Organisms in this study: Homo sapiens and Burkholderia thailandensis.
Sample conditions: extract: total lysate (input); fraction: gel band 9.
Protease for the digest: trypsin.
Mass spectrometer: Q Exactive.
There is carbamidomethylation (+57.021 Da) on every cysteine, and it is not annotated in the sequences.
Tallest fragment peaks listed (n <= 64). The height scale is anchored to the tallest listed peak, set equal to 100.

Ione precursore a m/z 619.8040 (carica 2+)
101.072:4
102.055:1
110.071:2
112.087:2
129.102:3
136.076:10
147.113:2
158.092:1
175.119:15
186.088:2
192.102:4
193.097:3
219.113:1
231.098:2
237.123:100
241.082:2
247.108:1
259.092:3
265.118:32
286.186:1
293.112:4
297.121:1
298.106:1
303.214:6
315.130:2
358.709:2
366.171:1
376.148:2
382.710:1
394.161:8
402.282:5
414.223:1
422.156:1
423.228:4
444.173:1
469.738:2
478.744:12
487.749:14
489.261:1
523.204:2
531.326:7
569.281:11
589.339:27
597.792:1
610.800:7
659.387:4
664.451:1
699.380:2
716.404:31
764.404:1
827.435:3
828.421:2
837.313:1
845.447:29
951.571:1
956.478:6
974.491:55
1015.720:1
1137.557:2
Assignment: TYEEGQEVKR
Reliability: 99%
Also possible: none close
Modifications: none
Molecular formula: C52H83N15O20
Mass error: -0.3 ppm
Matched intensity: 88%
Bond coverage: 9 of 9
Protein match: Efflux transporter, RND family, MFP subunit (C7S16_0568, A0AAW9D6V6)
Position in protein: 80-89
Taxon: Burkholderia thailandensis
Peak assignments: 175.119 [y1], 303.214 [y2], 402.282 [y3], 531.326 [y4], 659.387 [y5], 716.404 [y6], 358.709 [y6²⁺], 845.447 [y7], 423.228 [y7²⁺], 974.491 [y8], 487.749 [y8²⁺], 1137.557 [y9], 569.281 [y9²⁺], 265.118 [b2], 394.161 [b3], 523.204 [b4], 158.092 [y1-NH3], 286.186 [y2-NH3], 699.380 [y6-NH3], 827.435 [y7-H2O], 828.421 [y7-NH3], 414.223 [y7-H2O²⁺], 956.478 [y8-H2O], 478.744 [y8-H2O²⁺], 247.108 [b2-H2O], 376.148 [b3-H2O], 237.123 [a2], 610.800 [prec-H2O²⁺], 186.088 [GQ internal], 231.098 [EE-CO internal], 241.082 [EE-H2O internal], 259.092 [EE internal], 293.112 [YE internal], 297.121 [EGQ-H2O internal], 315.130 [EGQ internal], 422.156 [YEE internal], 444.173 [EEGQ internal], 101.072 [imm. Q], 102.055 [imm. E], 112.087 [imm. R-NH3], 136.076 [imm. Y]